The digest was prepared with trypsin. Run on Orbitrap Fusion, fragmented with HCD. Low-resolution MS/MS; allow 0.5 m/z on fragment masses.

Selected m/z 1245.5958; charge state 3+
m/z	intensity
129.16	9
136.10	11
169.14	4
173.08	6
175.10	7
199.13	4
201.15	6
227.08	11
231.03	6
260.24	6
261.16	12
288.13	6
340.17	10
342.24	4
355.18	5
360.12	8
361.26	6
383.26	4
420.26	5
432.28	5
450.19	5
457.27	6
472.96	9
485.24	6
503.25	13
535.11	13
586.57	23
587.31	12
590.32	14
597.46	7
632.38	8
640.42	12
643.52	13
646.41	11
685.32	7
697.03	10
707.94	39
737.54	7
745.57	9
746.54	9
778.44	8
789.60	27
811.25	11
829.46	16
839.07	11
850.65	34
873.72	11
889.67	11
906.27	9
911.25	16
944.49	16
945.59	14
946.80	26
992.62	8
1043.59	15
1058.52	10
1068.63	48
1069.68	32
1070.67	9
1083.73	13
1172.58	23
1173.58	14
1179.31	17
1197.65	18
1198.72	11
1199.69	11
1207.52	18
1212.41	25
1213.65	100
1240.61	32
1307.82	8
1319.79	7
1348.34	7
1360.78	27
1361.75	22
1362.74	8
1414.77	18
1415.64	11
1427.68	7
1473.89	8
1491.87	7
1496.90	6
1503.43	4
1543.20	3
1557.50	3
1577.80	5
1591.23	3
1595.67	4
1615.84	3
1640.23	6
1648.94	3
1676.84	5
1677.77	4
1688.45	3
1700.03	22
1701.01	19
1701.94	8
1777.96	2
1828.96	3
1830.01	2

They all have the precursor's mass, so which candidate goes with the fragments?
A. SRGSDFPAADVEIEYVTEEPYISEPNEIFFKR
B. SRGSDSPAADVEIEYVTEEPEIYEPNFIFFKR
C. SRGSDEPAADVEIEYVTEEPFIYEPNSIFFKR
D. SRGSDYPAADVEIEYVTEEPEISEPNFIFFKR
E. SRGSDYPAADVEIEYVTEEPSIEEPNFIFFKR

It's B: SRGSDSPAADVEIEYVTEEPEIYEPNFIFFKR.

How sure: firm, 99%
Annotated peaks: 1068.63 y8; 707.94 b14^2+; 850.65 y13^2+; 1069.68 y8 isotope; 789.60 b15^2+; 1360.78 y10; 1172.58 b12; 1700.03 y13; 1361.75 y10 isotope; 1701.01 y13 isotope; 1414.77 b14; 1197.65 y9; 1179.31 b22-H2O^2+; 944.49 b10; 829.46 b9; 1043.59 b11; 1173.58 b12 isotope; 590.32 b6; 643.52 b13^2+; 535.11 y8^2+; 503.25 b5; 136.10 imm. Y; 1198.72 y9 isotope; 889.67 b17^2+; 1415.64 b14 isotope; 839.07 b16^2+; 472.96 b10^2+; 1473.89 y11; 737.54 y11^2+; 597.46 y4; 175.10 y1; 485.24 b5-H2O; 432.28 y3-H2O; 1577.80 b15; 1676.84 b16; 1677.77 b16 isotope; 1828.96 y14; 1777.96 b17; 1830.01 y14 isotope